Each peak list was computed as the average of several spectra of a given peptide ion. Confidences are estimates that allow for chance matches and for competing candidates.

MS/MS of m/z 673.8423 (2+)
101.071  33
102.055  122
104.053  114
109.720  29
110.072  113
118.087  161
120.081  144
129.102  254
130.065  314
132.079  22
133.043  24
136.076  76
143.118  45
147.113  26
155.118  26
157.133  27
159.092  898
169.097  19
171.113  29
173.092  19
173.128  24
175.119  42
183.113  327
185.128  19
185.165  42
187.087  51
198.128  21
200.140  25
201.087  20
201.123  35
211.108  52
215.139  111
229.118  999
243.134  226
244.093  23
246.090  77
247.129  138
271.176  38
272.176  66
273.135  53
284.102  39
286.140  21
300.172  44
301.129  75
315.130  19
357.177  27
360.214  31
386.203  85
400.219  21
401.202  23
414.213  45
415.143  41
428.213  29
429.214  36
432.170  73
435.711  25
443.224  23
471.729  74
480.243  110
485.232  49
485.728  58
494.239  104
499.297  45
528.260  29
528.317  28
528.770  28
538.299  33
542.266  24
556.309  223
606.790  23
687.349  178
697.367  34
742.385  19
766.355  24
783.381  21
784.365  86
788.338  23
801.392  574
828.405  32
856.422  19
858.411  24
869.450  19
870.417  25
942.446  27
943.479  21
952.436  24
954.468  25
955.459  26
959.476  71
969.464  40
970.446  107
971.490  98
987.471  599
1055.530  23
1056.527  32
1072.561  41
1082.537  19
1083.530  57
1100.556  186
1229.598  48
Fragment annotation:
m/z 102.055: E immonium
m/z 104.053: M immonium
m/z 118.087: y1
m/z 143.118: int. GI-CO
m/z 159.092: W immonium
m/z 171.113: int. GI
m/z 183.113: b2-NH3
m/z 200.140: b2
m/z 215.139: int. LE-CO
m/z 229.118: y2-H2O
m/z 243.134: int. LE
m/z 244.093: int. ADG
m/z 246.090: int. MN
m/z 247.129: y2
m/z 271.176: b3
m/z 272.176: int. WL-CO
m/z 273.135: int. NW-CO
m/z 286.140: int. DGI
m/z 300.172: int. WL
m/z 301.129: int. NW
m/z 315.130: int. AADG
m/z 357.177: int. ADGI
m/z 360.214: y3
m/z 386.203: b4
m/z 401.202: b8++
m/z 414.213: int. NWL
m/z 429.214: int. WLE
m/z 432.170: int. MNW
m/z 443.224: b5
m/z 485.232: b9-H2O++
m/z 485.728: b9-NH3++
m/z 494.239: b9++
m/z 528.317: a6
m/z 538.299: b6-H2O
m/z 542.266: b10-NH3++
m/z 556.309: b6
m/z 606.790: b11-NH3++
m/z 687.349: b7
m/z 783.381: b8-H2O
m/z 784.365: b8-NH3
m/z 801.392: b8
m/z 943.479: y8-H2O
m/z 959.476: a9
m/z 969.464: b9-H2O
m/z 970.446: b9-NH3
m/z 987.471: b9
m/z 1072.561: a10
m/z 1082.537: b10-H2O
m/z 1083.530: b10-NH3
m/z 1100.556: b10
m/z 1229.598: b11
Possible identities: {"KAADGIMNWLEV": "99%"}
Chemical formula: C60H95N15O18S; Monoisotopic mass: 1345.6700 Da; Matched intensity: 74%; Cleavages seen: 10 of 11; Protein match: Glutamate synthase [NADPH] small chain (gltD, P09832); Protein positions: 461-472; Residues whose order the peaks leave open: K1-A2

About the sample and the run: This one is from Escherichia coli. Ion dissociation was performed by HCD.